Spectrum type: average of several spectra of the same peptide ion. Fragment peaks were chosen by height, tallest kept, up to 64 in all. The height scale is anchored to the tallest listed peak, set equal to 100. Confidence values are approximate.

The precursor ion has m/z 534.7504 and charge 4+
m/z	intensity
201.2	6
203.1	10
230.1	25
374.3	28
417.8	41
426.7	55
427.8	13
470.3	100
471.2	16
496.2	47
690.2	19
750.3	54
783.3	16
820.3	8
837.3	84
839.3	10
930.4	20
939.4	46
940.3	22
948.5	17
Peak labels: {"y7": 750.3, "y8 +S": 837.3, "b4": 496.2, "b7 +LSS": 783.3, "y2-H2O": 230.1, "y8-NH3": 820.3, "y9-NH3": 948.5, "b9-H2O": 939.4, "b9-H2O+i": 940.3}
Candidate: RHDSLSSSSLTQSDGSDQTK
Probability: 0.60

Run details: The sample comes from Zea mays. Fragment ions were generated by HCD. Fragments were measured at unit resolution, so match them within 0.5 m/z.